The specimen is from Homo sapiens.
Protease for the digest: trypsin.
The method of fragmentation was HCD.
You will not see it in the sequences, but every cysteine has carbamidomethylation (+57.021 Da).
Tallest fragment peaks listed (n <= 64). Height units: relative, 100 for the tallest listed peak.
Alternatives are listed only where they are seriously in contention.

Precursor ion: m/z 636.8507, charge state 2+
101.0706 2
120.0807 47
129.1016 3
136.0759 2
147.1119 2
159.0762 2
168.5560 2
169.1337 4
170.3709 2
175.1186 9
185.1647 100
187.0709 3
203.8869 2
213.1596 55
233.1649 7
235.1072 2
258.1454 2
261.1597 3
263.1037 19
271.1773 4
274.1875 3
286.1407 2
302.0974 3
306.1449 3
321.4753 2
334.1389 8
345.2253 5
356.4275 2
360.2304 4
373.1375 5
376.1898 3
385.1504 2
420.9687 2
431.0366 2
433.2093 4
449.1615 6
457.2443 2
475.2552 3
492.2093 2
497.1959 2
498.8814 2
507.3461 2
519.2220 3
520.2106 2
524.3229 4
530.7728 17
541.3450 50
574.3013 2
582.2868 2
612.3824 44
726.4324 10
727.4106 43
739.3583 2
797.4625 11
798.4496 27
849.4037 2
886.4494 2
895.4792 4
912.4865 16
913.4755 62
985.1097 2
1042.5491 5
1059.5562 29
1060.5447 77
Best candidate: VIFDAN[Deamidated]APVAVR, confident
Elemental formula: C58H93N15O17
Monoisotopic mass: 1271.6874 Da
Precursor mass error: -0.4 ppm
Intensity explained: 81%
Source protein: Thyroglobulin (TG, P01266)
Residues: 1579-1590
Protein's organism: Homo sapiens
Measured neutral mass: 1271.687 Da
Identified fragments:
120.0807	F immonium
159.0762	internal DA-CO
175.1186	y1
185.1647	a2
187.0709	internal DA
213.1596	b2
233.1649	internal IF-CO
235.1072	internal FD-CO
261.1597	internal IF
263.1037	internal FD
274.1875	y2
302.0974	internal DAN[Deamidated]
334.1389	internal FDA
345.2253	y3
360.2304	b3
373.1375	internal DAN[Deamidated]A
376.1898	internal IFD
457.2443	y9++
475.2552	b4
524.3229	y5-NH3
530.7728	y10++
541.3450	y5
612.3824	y6
727.4106	y7
798.4496	y8
913.4755	y9
1060.5447	y10